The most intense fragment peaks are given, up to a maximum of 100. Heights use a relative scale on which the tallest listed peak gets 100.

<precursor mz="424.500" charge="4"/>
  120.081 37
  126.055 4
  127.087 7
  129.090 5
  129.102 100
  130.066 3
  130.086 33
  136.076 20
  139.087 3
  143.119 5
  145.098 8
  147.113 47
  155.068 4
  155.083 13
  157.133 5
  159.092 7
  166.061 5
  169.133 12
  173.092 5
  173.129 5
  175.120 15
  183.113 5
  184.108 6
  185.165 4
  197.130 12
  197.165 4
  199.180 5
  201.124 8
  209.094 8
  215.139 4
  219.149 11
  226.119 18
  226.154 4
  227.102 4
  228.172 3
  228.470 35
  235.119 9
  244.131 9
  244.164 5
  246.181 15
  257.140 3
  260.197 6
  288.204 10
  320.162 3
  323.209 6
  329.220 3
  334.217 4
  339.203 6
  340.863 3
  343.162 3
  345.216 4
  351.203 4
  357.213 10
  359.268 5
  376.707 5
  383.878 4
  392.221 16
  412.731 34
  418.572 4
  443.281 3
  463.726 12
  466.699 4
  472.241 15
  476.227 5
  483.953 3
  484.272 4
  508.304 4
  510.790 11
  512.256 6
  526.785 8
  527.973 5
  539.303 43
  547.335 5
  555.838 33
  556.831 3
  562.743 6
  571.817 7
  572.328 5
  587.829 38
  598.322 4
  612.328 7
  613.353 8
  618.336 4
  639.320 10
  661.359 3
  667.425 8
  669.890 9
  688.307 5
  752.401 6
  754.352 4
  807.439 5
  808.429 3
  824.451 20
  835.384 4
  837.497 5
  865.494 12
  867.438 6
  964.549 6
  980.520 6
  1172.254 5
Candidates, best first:
  LDKIDPQRQELLVK | almost certain
Mods: none
Measured neutral mass: 1693.971 Da
Peak assignments: 129.102 [y1-H2O], 147.113 [y1], 130.086 [y1-NH3], 555.838 [y9++], 246.181 [y2], 357.213 [b3], 669.890 [y11++], 201.124 [a2], 613.353 [y10++], 612.328 [b10++], 339.203 [b3-H2O], 527.973 [y13+++], 359.268 [y3], 443.281 [y7++], 329.220 [a3], 228.172 [y2-H2O]

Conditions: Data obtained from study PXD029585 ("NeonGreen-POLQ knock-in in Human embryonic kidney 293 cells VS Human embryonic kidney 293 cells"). In terms of species, the sample is from Homo sapiens. The protease here was trypsin. The measurements used Orbitrap Exploris 480 as the mass spectrometer and HCD for fragmentation.